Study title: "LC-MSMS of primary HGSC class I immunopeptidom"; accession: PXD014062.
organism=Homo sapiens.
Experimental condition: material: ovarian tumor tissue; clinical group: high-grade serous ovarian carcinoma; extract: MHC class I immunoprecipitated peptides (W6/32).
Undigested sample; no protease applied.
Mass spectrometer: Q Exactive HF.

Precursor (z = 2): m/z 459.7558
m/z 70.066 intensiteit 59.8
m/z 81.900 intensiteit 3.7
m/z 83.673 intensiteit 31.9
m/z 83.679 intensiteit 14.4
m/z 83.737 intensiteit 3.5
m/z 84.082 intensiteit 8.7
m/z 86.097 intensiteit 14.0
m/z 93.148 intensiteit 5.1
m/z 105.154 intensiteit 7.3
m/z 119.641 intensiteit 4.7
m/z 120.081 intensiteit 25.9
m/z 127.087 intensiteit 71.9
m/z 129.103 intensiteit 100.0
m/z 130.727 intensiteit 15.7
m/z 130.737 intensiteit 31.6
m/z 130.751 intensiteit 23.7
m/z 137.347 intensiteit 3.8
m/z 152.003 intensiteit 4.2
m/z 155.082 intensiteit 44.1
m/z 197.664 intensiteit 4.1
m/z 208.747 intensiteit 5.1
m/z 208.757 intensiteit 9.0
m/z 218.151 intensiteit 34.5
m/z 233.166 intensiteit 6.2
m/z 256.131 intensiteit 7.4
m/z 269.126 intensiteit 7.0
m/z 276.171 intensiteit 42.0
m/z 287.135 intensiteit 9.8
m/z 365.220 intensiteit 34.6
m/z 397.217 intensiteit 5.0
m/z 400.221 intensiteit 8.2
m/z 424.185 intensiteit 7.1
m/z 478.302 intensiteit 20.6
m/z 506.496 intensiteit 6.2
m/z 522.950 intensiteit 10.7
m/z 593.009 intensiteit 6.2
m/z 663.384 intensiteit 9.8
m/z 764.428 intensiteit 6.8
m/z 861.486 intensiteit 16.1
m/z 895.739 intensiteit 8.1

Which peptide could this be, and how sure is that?
GPTNAIFKA
Confidence in the match: 99%
Not ruled out: none

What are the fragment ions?
218.151 → y(2)
365.220 → y(3)
478.302 → y(4)
663.384 → y(6)
764.428 → y(7)
861.486 → y(8)
155.082 → b(2)
256.131 → b(3)
424.185 → b(5)-NH3
127.087 → a(2)
269.126 → internal-TNA-H2O
276.171 → internal-FK
287.135 → internal-TNA
400.221 → internal-TNAI
70.066 → Imm-P
84.082 → Imm-K-NH3
86.097 → Imm-L/I
120.081 → Imm-F

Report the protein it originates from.
Poly(rC)-binding protein 1 (PCBP1, Q15365), residues 63 to 71; the same sequence is also encoded elsewhere (other genes: 1).

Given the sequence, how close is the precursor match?
Calculated m/z: 459.7558; error: 0.0 ppm.

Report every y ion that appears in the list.
y2, y3, y4, y6, y7 and y8.